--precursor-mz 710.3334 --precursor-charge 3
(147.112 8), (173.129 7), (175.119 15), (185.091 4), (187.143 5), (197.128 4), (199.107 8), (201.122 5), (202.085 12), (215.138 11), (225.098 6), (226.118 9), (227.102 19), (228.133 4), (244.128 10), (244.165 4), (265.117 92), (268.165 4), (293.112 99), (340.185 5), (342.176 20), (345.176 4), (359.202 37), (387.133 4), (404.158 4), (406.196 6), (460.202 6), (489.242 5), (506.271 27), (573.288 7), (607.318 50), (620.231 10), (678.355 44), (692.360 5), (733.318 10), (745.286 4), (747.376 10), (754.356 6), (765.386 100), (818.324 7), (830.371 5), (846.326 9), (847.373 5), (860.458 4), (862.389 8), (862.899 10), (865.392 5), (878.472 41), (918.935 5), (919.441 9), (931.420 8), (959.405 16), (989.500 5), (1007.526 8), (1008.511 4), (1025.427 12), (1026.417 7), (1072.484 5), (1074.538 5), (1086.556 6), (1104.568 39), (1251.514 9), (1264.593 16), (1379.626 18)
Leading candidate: YEITDKDC(cam)PELSATFPSR
Est. probability: 99%
Precursor mass error: +0.0 ppm; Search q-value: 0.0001
Interpreted peaks: [(175.119, "y1"), (359.202, "y3"), (506.271, "y4"), (607.318, "y5"), (678.355, "y6"), (765.386, "y7"), (878.472, "y8"), (1104.568, "y10"), (1264.593, "y11"), (1379.626, "y12"), (754.356, "y13(2+)"), (862.389, "y15(2+)"), (918.935, "y16(2+)"), (293.112, "b2"), (406.196, "b3"), (865.392, "b7"), (1025.427, "b8"), (1251.514, "b10"), (342.176, "y3-17"), (747.376, "y7-18"), (860.458, "y8-18"), (989.500, "y9-18"), (1086.556, "y10-18"), (847.373, "b7-18"), (265.117, "a2"), (173.129, "internal-LS-28"), (185.091, "internal-PS"), (187.143, "internal-IT-28"), (197.128, "internal-IT-18"), (199.107, "internal-PE-28"), (201.122, "internal-LS"), (215.138, "internal-IT"), (227.102, "internal-PE"), (244.128, "internal-DK"), (340.185, "internal-PEL"), (345.176, "internal-TDK"), (387.133, "internal-C(cam)PE"), (404.158, "internal-KDC(cam)"), (460.202, "internal-TDKD"), (919.441, "y16(2+) iso1")]

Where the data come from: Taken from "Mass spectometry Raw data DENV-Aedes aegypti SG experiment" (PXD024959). Organisms in this study: Aedes aegypti and Dengue virus. The study looks for Aedes aegypti salivary gland proteins that bind dengue virus particles. Sucrose-purified DENV2 virions were incubated with or without salivary gland extract, re-purified on a sucrose gradient and analysed by LC-MS/MS in three biological replicates. Candidate binders were then tested by RNAi in cells and mosquitoes. DENV2 virions grown in C6/36 cells, sucrose-gradient purified, incubated 1 h at 30 °C with or without salivary gland extract, re-purified, heat inactivated, precipitated, trypsin digested; LC-MS/MS on Orbitrap; Mascot/Scaffold search. The peptides come from proteins digested with trypsin.